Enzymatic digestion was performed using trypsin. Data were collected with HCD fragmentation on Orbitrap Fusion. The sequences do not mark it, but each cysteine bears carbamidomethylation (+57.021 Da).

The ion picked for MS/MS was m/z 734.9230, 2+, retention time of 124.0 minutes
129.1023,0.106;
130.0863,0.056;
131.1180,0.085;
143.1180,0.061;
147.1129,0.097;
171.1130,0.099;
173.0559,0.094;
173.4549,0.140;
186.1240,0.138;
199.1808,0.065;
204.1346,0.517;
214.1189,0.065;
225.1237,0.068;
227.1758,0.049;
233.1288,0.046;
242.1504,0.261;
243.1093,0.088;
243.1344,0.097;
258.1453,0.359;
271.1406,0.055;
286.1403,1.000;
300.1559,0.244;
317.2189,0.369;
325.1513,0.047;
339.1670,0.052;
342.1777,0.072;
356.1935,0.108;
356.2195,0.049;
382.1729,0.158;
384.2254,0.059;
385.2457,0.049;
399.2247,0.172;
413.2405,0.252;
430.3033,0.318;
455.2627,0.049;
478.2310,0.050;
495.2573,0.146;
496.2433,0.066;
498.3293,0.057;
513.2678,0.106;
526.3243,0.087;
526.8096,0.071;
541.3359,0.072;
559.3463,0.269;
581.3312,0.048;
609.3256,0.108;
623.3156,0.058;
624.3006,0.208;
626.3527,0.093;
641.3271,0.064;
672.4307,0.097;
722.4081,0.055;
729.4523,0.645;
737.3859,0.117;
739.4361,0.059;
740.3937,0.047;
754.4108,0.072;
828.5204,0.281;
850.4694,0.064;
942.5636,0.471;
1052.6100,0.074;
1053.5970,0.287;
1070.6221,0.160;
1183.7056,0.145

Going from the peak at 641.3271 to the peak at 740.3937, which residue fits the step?
The gap amounts to 99.0666; the matching residue is valine (V) at residue mass 99.0684.

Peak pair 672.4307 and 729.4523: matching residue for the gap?
The residue mass of glycine (G) is 57.0215, which matches the gap of 57.0216.

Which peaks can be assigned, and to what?
129.10	y1-H2O
130.09	y1-NH3
143.12	int(GI-CO)
147.11	y1
171.11	int(GI)
173.06	b2
186.12	y2-H2O
199.18	int(IL-CO)
204.13	y2
214.12	int(NV)
225.12	int(LE-H2O)
227.18	int(IL)
242.15	int(LQ)
243.11	int(QN)
243.13	int(LE)
258.15	a3
271.14	int(NVG)
286.14	b3
300.16	int(GLE)
317.22	y3
342.18	int(QNV)
356.19	int(LQN)
356.22	int(LEL)
384.23	int(NVGL)
399.22	b4
413.24	int(GLEL)
430.30	y4
455.26	int(LQNV)
526.81	y10-H2O++
541.34	y5-H2O
559.35	y5
623.32	b6-H2O
624.30	b6-NH3
641.33	b6
672.43	y6
729.45	y7
740.39	b7
828.52	y8
942.56	y9
1052.61	y10-H2O
1053.60	y10-NH3
1070.62	y10
1183.71	y11

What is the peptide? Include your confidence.
DGILQNVGLELLGK (prob. 99%)

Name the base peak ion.
m/z: 286.1403 | Ion: b3 | Description: the first 3 residues (DGI), charge 1+